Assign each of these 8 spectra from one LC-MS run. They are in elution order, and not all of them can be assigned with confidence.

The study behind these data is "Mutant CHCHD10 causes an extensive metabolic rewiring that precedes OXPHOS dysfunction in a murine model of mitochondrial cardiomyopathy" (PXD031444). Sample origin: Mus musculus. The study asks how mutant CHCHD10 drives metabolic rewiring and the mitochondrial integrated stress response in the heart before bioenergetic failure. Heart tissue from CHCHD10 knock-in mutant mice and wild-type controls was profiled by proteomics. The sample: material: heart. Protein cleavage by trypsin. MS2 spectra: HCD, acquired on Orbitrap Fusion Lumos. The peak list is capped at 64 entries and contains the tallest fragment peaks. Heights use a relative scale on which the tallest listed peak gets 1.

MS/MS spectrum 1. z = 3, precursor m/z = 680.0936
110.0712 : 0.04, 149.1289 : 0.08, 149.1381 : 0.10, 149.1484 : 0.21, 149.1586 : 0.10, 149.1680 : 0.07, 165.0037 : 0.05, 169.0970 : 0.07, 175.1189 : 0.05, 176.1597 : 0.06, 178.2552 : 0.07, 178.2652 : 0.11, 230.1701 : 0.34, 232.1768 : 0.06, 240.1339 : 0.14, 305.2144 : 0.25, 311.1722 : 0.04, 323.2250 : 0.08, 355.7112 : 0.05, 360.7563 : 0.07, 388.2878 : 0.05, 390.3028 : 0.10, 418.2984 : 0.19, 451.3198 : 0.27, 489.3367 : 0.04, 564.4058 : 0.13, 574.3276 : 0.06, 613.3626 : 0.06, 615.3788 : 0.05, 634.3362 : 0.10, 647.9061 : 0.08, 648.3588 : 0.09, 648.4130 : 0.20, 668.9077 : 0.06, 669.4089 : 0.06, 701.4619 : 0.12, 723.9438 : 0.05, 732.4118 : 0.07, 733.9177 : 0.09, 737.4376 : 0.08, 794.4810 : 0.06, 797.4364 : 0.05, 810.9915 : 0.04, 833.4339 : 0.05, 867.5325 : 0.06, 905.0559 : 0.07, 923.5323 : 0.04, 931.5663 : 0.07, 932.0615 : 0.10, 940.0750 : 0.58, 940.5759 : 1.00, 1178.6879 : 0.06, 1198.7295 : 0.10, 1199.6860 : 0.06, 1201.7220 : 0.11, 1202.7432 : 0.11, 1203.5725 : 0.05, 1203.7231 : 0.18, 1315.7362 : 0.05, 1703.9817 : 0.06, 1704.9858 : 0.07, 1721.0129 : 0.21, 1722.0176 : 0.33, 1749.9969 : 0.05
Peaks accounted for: 451.3198 [y1]; 564.4058 [y2]; 701.4619 [y3]; 418.2984 [b1]; 489.3367 [b2]; 668.9077 [b7 2+]; 737.4376 [b8 2+]; 390.3028 [a1]; 110.0712 [Imm-H]; 305.2144 [tag ion]; 669.4089 [b7 2+ iso1]
Suggested sequence: (tmtpro)-IASEAQK(tmtpro)HLK(tmtpro) with an M+1 precursor, leaning

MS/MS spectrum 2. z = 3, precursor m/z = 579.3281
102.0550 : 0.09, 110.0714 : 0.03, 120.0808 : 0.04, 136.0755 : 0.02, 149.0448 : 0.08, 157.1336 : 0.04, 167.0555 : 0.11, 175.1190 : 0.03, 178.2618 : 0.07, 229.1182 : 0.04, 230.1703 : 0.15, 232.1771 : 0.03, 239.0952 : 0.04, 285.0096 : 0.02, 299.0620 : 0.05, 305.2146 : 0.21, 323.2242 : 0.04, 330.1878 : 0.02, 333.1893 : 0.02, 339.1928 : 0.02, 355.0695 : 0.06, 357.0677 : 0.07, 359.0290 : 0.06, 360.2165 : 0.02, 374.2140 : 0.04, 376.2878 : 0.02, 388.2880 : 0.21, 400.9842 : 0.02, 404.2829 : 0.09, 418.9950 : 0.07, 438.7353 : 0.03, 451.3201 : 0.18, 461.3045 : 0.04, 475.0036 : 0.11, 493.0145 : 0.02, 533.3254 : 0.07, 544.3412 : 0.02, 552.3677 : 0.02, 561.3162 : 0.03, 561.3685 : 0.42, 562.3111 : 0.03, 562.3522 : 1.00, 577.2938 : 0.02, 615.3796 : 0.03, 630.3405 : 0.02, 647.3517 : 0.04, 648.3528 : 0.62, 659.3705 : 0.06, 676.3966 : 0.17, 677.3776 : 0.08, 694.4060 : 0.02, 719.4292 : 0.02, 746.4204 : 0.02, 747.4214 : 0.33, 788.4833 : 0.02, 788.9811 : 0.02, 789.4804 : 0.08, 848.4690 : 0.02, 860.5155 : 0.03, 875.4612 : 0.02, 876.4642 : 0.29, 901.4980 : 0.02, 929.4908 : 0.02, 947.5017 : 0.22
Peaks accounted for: 451.3201 [y1]; 676.3966 [y3]; 789.4804 [y4]; 860.5155 [y5]; 404.2829 [b1]; 533.3254 [b2]; 648.3528 [b3]; 747.4214 [b4]; 876.4642 [b5]; 947.5017 [b6]; 561.3685 [y2-H2O]; 562.3522 [y2-NH3]; 659.3705 [y3-NH3]; 330.1878 [y3-NH3 2+]; 630.3405 [b3-H2O]; 929.4908 [b6-H2O]; 376.2878 [a1]; 719.4292 [a4]; 848.4690 [a5]; 229.1182 [int VE]; 102.0550 [Imm-E]; 305.2146 [tag ion]
Suggested sequence: (tmtpro)-VEDVEALD(-h2o)QK(tmtpro), doubtful

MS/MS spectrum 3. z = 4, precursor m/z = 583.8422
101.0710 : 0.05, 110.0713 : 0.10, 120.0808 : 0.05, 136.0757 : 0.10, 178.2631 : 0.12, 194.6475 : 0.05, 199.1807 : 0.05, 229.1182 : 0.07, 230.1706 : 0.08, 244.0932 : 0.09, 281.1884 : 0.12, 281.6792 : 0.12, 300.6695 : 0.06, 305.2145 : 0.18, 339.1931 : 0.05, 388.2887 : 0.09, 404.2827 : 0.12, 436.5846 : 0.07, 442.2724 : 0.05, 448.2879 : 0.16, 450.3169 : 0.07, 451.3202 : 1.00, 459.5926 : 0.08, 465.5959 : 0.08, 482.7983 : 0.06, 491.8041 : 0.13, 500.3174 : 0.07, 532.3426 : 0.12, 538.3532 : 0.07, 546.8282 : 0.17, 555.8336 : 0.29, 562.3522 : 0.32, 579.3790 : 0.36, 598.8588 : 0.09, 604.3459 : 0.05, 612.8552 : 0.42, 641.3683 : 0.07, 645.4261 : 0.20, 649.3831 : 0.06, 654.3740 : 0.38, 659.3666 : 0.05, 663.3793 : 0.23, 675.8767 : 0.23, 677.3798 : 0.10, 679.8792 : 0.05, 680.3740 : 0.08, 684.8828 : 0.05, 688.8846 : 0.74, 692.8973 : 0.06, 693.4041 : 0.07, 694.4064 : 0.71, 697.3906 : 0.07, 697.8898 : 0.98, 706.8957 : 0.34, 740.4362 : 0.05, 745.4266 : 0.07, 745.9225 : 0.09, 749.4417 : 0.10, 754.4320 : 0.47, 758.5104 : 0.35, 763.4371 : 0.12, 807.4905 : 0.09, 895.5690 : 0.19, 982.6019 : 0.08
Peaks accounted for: 451.3202 [y1]; 579.3790 [y2]; 694.4064 [y3]; 807.4905 [y4]; 675.8767 [y9 2+]; 404.2827 [b1]; 532.3426 [b2]; 645.4261 [b3]; 758.5104 [b4]; 895.5690 [b5]; 448.2879 [b5 2+]; 982.6019 [b6]; 491.8041 [b6 2+]; 555.8336 [b7 2+]; 612.8552 [b8 2+]; 663.3793 [b9 2+]; 706.8957 [b10 2+]; 763.4371 [b11 2+]; 562.3522 [y2-NH3]; 281.6792 [y2-NH3 2+]; 677.3798 [y3-NH3]; 339.1931 [y3-NH3 2+]; 482.7983 [b6-H2O 2+]; 546.8282 [b7-H2O 2+]; 604.3459 [b8-NH3 2+]; 654.3740 [b9-H2O 2+]; 697.8898 [b10-H2O 2+]; 754.4320 [b11-H2O 2+]; 229.1182 [int IN(deam)]; 244.0932 [int N(deam)Q]; 101.0710 [Imm-Q]; 110.0713 [Imm-H]; 305.2145 [tag ion]
Suggested sequence: (tmtpro)-VQLLHSQNTSLIN(deam)QK(tmtpro), confident
Precursor mass error: -0.4 ppm; Intensity explained: 74%

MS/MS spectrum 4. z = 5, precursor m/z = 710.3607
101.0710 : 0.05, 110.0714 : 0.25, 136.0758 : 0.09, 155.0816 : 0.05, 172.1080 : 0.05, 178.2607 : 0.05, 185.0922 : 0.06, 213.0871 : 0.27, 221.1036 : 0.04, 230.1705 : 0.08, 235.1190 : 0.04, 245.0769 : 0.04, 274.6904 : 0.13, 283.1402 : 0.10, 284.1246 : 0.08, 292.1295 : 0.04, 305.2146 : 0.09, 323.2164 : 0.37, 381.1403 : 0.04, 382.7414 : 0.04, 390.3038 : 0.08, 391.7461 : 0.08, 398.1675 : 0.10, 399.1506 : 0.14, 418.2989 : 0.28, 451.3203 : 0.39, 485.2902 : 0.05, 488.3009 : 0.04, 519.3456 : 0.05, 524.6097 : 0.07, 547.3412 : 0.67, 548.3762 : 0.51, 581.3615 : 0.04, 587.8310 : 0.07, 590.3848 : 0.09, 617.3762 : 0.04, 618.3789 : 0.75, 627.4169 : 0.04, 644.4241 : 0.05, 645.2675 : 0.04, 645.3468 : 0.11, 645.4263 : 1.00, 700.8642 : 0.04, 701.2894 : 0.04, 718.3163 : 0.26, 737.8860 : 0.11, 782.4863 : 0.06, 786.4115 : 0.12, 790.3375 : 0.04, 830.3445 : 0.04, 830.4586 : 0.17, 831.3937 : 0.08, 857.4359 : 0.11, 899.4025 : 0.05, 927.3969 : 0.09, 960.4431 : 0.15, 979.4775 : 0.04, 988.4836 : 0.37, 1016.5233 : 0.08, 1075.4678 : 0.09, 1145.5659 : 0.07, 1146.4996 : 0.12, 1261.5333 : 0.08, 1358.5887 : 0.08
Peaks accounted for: 451.3203 [y1]; 548.3762 [y2]; 274.6904 [y2 2+]; 645.4263 [y3]; 323.2164 [y3 2+]; 782.4863 [y4]; 391.7461 [y4 2+]; 587.8310 [y7 2+]; 645.3468 [y8 2+]; 737.8860 [y10 2+]; 786.4115 [y11 2+]; 524.6097 [y11 3+]; 418.2989 [b1]; 547.3412 [b2]; 618.3789 [b3]; 830.4586 [b5]; 1016.5233 [b7]; 1145.5659 [b8]; 857.4359 [b13 2+]; 988.4836 [b15 2+]; 627.4169 [y3-H2O]; 700.8642 [y9-NH3 2+]; 979.4775 [b15-H2O 2+]; 390.3038 [a1]; 519.3456 [a2]; 590.3848 [a3]; 155.0816 [int PG]; 185.0922 [int PD-CO]; 213.0871 [int PD]; 235.1190 [int HP]; 245.0769 [int DE]; 283.1402 [int PGQ]; 284.1246 [int APD]; 292.1295 [int YQ]; 398.1675 [int DPGQ]; 399.1506 [int PDAD]; 718.3163 [int PRSDFD]; 101.0710 [Imm-Q]; 110.0714 [Imm-H]; 136.0758 [Imm-Y]; 305.2146 [tag ion]
Suggested sequence: (tmtpro)-LEAPDADELPRSDFDPGQDTYQHPPK(tmtpro) with an M+1 precursor, confident
Intensity explained: 84%; From protein: Aconitate hydratase, mitochondrial (Aco2, Q99KI0)

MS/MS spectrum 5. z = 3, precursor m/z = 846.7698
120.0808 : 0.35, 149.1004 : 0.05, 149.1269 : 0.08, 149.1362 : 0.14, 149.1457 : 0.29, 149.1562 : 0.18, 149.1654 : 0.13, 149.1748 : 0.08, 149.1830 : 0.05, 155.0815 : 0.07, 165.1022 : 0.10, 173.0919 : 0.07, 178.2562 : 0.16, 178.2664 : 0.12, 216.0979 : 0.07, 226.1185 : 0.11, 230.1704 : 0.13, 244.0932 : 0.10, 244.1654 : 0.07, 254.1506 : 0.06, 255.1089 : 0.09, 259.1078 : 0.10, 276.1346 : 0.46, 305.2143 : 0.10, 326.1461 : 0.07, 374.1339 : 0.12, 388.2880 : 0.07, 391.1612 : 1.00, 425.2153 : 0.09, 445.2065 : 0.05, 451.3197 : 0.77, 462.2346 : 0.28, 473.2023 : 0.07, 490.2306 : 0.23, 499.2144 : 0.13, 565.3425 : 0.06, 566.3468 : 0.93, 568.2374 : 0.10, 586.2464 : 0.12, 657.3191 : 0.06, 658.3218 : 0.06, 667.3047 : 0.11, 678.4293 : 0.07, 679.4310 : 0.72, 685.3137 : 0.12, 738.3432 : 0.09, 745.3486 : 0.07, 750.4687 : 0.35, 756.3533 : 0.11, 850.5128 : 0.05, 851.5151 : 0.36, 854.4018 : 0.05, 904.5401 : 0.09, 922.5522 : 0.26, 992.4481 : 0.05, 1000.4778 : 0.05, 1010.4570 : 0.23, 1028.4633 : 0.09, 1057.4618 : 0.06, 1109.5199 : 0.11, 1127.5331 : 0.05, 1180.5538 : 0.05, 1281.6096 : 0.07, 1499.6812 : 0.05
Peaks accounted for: 451.3197 [y1]; 566.3468 [y2]; 679.4310 [y3]; 750.4687 [y4]; 851.5151 [y5]; 922.5522 [y6]; 276.1346 [b2]; 391.1612 [b3]; 490.2306 [b4]; 745.3486 [b7]; 904.5401 [y6-H2O]; 259.1078 [b2-NH3]; 374.1339 [b3-NH3]; 473.2023 [b4-NH3]; 1057.4618 [b11-H2O]; 1499.6812 [b17-H2O]; 462.2346 [a4]; 155.0815 [int AT-H2O]; 173.0919 [int AT]; 216.0979 [int SAG]; 244.0932 [int QD]; 499.2144 [int PSAGGE]; 120.0808 [Imm-F]; 305.2143 [tag ion]
Suggested sequence: FQDVPSAGGESVAGGGTVATALDK(tmtpro), fairly confident
Precursor mass error: -2.3 ppm; Intensity explained: 64%; From protein: Calpastatin (Cast, P51125)

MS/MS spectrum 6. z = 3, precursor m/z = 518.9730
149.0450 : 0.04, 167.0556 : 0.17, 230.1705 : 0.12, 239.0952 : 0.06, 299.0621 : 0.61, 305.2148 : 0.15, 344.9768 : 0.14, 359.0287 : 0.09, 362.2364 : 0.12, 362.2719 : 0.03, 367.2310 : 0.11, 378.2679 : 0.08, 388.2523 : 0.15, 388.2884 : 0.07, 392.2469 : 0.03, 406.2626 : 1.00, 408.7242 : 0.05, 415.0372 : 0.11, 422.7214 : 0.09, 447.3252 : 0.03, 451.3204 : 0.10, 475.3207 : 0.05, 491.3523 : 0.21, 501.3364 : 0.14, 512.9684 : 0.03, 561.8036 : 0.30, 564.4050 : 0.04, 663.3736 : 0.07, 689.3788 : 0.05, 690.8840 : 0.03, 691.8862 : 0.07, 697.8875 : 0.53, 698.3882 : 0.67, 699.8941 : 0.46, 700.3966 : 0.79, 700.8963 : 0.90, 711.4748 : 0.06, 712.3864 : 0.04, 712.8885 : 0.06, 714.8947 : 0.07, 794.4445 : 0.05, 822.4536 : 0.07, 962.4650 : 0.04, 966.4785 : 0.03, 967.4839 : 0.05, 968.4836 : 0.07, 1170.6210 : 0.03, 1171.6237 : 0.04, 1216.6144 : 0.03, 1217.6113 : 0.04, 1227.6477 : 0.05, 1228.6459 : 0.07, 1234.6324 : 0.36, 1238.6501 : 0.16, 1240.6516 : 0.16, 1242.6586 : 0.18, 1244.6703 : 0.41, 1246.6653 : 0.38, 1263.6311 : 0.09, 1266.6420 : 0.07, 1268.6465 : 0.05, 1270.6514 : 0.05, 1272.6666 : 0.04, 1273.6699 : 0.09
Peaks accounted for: -
Suggested sequence: not identified

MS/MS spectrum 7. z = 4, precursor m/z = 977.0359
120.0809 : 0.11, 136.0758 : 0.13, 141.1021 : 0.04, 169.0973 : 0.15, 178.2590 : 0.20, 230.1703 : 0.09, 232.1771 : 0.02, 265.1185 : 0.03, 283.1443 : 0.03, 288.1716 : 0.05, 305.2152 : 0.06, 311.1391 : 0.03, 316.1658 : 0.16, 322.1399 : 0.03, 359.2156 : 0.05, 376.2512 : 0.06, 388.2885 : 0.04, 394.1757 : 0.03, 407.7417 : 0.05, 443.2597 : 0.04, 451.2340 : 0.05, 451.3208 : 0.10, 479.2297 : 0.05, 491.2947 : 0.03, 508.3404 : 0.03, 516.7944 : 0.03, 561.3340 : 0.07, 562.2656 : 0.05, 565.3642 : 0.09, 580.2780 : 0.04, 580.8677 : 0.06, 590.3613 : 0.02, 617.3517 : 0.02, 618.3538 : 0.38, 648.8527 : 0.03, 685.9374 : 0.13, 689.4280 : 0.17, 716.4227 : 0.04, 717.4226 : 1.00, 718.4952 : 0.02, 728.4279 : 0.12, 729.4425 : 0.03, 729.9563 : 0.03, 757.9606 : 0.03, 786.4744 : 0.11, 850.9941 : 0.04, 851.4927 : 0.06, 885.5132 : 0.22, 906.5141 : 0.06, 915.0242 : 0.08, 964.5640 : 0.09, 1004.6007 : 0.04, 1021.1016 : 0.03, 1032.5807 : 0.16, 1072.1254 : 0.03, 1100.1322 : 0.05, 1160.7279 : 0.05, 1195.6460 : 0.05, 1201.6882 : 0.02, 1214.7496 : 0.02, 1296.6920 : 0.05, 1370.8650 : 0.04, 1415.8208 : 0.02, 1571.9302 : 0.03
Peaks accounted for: 451.3208 [y1]; 565.3642 [y2]; 728.4279 [y3]; 1160.7279 [y4]; 580.8677 [y4 2+]; 1370.8650 [y6]; 685.9374 [y6 2+]; 757.9606 [y8 2+]; 1571.9302 [y9]; 786.4744 [y9 2+]; 850.9941 [y10 2+]; 915.0242 [y11 2+]; 964.5640 [y12 2+]; 1021.1016 [y13 2+]; 1100.1322 [y15 2+]; 376.2512 [b1]; 561.3340 [b4]; 618.3538 [b5]; 717.4226 [b6]; 885.5132 [b8]; 1032.5807 [b9]; 1195.6460 [b10]; 1296.6920 [b11]; 906.5141 [y11-NH3 2+]; 590.3613 [a5]; 689.4280 [a6]; 141.1021 [int PA-CO]; 169.0973 [int PA]; 265.1185 [int YT]; 283.1443 [int FY-CO]; 311.1391 [int FY]; 316.1658 [int PAF]; 322.1399 [int TGY]; 479.2297 [int PAFY]; 580.2780 [int PAFYT]; 120.0809 [Imm-F]; 136.0758 [Imm-Y]; 305.2152 [tag ion]; 851.4927 [y10 2+ iso1]
Suggested sequence: (tmtpro)-AGGAGVPAFYTSTGYGTLVQEGGSPIK(tmtpro)YNK(tmtpro) with an M+2 precursor, confident
Intensity explained: 79%; From protein: Succinyl-CoA:3-ketoacid coenzyme A transferase 1, mitochondrial (Oxct1, Q9D0K2)

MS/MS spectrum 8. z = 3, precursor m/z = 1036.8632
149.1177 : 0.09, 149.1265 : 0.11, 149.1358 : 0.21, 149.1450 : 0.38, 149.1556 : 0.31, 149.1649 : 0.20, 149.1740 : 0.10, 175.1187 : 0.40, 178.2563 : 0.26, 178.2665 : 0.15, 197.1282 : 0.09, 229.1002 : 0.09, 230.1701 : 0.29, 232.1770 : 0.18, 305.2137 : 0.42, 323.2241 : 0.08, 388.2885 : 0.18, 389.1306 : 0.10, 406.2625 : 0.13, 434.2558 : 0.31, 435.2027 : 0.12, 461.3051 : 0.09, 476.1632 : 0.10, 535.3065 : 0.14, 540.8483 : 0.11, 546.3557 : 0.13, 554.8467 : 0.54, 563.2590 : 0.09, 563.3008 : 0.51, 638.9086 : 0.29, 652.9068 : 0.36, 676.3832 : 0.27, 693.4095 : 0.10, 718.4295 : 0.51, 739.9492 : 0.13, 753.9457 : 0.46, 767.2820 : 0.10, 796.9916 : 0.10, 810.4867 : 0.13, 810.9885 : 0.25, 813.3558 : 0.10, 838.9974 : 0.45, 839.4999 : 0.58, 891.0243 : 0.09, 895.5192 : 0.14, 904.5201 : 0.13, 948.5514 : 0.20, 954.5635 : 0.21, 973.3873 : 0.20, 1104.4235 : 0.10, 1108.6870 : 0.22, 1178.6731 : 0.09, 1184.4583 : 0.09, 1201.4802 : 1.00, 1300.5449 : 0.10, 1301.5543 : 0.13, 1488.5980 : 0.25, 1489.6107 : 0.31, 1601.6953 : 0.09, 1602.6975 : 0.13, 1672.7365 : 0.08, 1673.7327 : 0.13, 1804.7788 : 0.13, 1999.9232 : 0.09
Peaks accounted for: 175.1187 [y1]; 435.2027 [y3]; 563.2590 [y4]; 813.3558 [y6]; 973.3873 [y7]; 1104.4235 [y8]; 1201.4802 [y9]; 1300.5449 [y10]; 1488.5980 [y12]; 1601.6953 [y13]; 1672.7365 [y14]; 434.2558 [b1]; 563.3008 [b2]; 676.3832 [b3]; 1108.6870 [b4]; 554.8467 [b4 2+]; 652.9068 [b6 2+]; 718.4295 [b7 2+]; 753.9457 [b8 2+]; 810.4867 [b9 2+]; 838.9974 [b10 2+]; 904.5201 [b11 2+]; 1184.4583 [y9-NH3]; 895.5192 [b11-H2O 2+]; 406.2625 [a1]; 535.3065 [a2]; 197.1282 [int PV]; 229.1002 [int PM]; 389.1306 [int PMC(cam)]; 476.1632 [int PMC(cam)S]; 767.2820 [int PMC(cam)SYQ]; 305.2137 [tag ion]; 810.9885 [b9 2+ iso1]; 839.4999 [b10 2+ iso1]; 1301.5543 [y10 iso1]; 1489.6107 [y12 iso1]; 1602.6975 [y13 iso1]; 1673.7327 [y14 iso1]
Suggested sequence: (tmtpro)-EEIK(tmtpro)PVMALGMVPMC(cam)SYQMER with an M+1 precursor, confident
Intensity explained: 69%; From protein: Carnitine O-palmitoyltransferase 1, muscle isoform (Cpt1b, Q924X2)